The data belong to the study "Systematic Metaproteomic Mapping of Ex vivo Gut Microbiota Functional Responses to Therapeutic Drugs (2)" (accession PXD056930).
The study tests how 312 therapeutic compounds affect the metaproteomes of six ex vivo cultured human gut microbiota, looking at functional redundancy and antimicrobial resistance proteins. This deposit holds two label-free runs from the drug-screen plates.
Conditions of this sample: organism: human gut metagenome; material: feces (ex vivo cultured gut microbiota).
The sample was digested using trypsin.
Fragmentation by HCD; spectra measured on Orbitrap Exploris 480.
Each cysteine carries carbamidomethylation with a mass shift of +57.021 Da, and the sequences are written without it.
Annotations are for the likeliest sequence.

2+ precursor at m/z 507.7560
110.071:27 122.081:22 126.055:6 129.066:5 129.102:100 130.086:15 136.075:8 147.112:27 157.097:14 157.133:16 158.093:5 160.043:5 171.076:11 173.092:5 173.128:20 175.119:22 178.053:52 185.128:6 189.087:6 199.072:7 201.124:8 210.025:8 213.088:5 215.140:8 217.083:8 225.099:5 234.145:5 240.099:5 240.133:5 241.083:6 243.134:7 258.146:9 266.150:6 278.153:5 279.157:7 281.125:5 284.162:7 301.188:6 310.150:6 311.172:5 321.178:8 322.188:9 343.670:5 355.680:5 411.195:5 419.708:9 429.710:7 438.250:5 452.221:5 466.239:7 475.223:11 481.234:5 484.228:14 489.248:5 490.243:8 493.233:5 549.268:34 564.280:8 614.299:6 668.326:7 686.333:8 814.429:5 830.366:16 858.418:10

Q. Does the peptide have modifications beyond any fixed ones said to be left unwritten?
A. Modifications to report: none.

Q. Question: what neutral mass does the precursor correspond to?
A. Subtract 1.00728 from the m/z and multiply the result by 2: 1013.497 Da.

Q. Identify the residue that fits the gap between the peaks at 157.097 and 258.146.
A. Observed difference: 101.049. Matching residue: threonine (T). Residue mass: 101.048.

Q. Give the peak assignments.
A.
- 110.071: imm(H)
- 129.102: a2
- 130.086: y1-NH3
- 147.112: y1
- 157.097: b2
- 173.092: int TA
- 173.128: int VT-CO
- 201.124: int VT
- 234.145: y2
- 240.133: b3-H2O
- 258.146: b3
- 310.150: int TAH
- 311.172: b4-H2O
- 321.178: y3
- 343.670: y6(2+)
- 429.710: y8(2+)
- 438.250: a5
- 452.221: y4
- 466.239: b5
- 549.268: y5
- 668.326: y6-H2O
- 686.333: y6
- 858.418: y8

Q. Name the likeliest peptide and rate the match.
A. GVTAHPMSSK
Probability correct: 0.85
Not ruled out: GVTAHPM(ox)SAK (0.15)
Another sequence also explains some of the peaks.